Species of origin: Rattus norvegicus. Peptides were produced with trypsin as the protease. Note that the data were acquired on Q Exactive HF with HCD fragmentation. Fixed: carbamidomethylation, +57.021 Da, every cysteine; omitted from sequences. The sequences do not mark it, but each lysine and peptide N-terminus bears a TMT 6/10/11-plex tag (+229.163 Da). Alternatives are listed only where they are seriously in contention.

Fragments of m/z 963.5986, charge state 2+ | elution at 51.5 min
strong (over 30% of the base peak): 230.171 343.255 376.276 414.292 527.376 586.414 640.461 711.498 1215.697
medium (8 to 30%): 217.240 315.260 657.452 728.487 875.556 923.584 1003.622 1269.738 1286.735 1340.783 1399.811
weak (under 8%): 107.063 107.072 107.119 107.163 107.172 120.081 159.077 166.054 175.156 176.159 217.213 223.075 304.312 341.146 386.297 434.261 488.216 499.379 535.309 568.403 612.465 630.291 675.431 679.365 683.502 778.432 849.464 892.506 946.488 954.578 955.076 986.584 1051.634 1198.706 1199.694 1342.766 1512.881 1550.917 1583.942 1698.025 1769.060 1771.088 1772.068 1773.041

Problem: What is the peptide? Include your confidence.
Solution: IALLAPDQFAAPLK, probability 99%

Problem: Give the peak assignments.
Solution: 120.081 is imm F; 230.171 is whole tag; 315.260 is a1; 341.146 is int PDQ; 343.255 is b1; 376.276 is y1; 386.297 is a2; 414.292 is b2; 488.216 is int PDQF; 499.379 is a3; 527.376 is b3; 568.403 is y3-H2O; 586.414 is y3; 612.465 is a4; 630.291 is int PDQFAA; 640.461 is b4; 657.452 is y4; 683.502 is a5; 711.498 is b5; 728.487 is y5; 875.556 is y6; 923.584 is b7; 955.076 is precursor-NH3^2; 986.584 is y7-NH3; 1003.622 is y7; 1051.634 is b8; 1198.706 is b9; 1215.697 is y9; 1269.738 is b10; 1286.735 is y10; 1340.783 is b11; 1399.811 is y11; 1550.917 is b13; 1583.942 is y13

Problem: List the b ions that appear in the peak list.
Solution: b1, b2, b3, b4, b5, b7, b8, b9, b10, b11 and b13.

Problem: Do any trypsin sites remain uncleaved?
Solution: It has none.

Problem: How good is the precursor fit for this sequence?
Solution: The error is +3.7 ppm, given a calculated m/z of 963.5951.